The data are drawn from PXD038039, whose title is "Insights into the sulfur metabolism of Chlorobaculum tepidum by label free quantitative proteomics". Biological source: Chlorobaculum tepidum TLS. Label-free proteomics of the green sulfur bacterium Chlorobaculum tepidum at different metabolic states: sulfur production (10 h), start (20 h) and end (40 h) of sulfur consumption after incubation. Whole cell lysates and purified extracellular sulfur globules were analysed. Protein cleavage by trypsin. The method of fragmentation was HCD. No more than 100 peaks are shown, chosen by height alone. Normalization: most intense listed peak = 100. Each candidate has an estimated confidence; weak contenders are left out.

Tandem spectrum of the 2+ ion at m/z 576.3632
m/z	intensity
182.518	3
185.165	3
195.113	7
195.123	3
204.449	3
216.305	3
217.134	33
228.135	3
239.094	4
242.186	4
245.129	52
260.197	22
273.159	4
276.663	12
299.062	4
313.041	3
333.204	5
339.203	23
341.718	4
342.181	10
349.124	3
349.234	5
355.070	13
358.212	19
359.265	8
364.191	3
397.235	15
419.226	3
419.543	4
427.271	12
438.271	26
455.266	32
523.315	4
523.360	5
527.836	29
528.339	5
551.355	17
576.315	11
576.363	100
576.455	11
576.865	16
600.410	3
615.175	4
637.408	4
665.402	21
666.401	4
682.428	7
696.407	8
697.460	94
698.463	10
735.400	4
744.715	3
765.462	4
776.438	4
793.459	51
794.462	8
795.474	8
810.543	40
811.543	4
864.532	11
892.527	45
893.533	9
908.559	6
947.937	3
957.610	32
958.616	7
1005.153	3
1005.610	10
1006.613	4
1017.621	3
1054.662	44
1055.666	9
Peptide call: PPFLPLQVIK
P(correct): 0.99
Elemental formula: C58H94N12O12 | Calculated monoisotopic mass: 1150.7114 Da | Precursor mass error: +0.4 ppm | Bonds covered: 9 of 9 | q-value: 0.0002 | Source protein: ATP-dependent DNA helicase RecG (recG, Q8KC51) | Location: 2-11 | Neutral mass: 1150.712 Da | Residues the ladder does not order: none
Peaks accounted for:
| m/z | ion |
|---|---|
| 195.113 | b2 |
| 217.134 | int(PF-CO) |
| 228.135 | int(QV) |
| 242.186 | y2-H2O |
| 245.129 | int(PF) |
| 260.197 | y2 |
| 339.203 | int(PLQ) |
| 342.181 | b3 |
| 349.234 | y6++ |
| 358.212 | int(PFL) |
| 359.265 | y3 |
| 427.271 | a4 |
| 438.271 | int(PLQV) |
| 455.266 | b4 |
| 527.836 | y9++ |
| 528.339 | y9++ isotope |
| 551.355 | int(PLQVI) |
| 576.363 | p++ |
| 576.865 | p++ isotope |
| 600.410 | y5 |
| 637.408 | a6 |
| 665.402 | b6 |
| 666.401 | b6 isotope |
| 696.407 | int(PFLPLQ) |
| 697.460 | y6 |
| 698.463 | y6 isotope |
| 765.462 | a7 |
| 776.438 | b7-NH3 |
| 793.459 | b7 |
| 794.462 | b7 isotope |
| 810.543 | y7 |
| 811.543 | y7 isotope |
| 864.532 | a8 |
| 892.527 | b8 |
| 893.533 | b8 isotope |
| 957.610 | y8 |
| 958.616 | y8 isotope |
| 1005.610 | b9 |
| 1006.613 | b9 isotope |
| 1054.662 | y9 |
| 1055.666 | y9 isotope |